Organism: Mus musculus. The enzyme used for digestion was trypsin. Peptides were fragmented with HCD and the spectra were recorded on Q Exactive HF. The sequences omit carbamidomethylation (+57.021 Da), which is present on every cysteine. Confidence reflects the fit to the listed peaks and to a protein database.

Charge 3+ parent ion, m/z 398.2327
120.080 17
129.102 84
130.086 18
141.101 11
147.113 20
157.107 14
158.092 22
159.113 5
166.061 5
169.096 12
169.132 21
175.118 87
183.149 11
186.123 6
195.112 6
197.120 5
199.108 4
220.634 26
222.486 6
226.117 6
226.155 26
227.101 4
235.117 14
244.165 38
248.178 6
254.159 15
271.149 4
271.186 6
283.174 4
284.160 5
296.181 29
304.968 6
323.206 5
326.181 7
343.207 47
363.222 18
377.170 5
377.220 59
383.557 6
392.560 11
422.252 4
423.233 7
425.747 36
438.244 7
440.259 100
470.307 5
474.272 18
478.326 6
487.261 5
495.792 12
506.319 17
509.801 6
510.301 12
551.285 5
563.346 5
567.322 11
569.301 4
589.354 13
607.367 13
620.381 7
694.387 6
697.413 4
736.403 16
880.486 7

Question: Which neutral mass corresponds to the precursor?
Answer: That works out to 1191.676 Da: (m/z − 1.00728) × 3.

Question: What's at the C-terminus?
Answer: Arginine, R.

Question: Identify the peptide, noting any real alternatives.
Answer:
1) RRPLTEPPAR, probability 0.99

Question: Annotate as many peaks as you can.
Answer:
- 440.26: y4
- 175.12: y1
- 377.22: b6 2+
- 343.21: y3
- 425.75: b7 2+
- 296.18: b2-NH3
- 220.63: y4 2+
- 158.09: y1-NH3
- 474.27: b8 2+
- 506.32: b4-NH3
- 736.40: b6-NH3
- 254.16: int. RP
- 157.11: b2 2+
- 607.37: b5-NH3
- 169.10: int. PA
- 141.10: int. PA-CO
- 392.56: precursor-NH3 3+
- 326.18: y3-NH3
- 423.23: y4-NH3
- 880.49: y8
- 195.11: int. PP
- 197.12: b3-NH3 2+
- 199.11: int. EP-CO
- 227.10: int. EP
- 569.30: y5
- 422.25: y4-H2O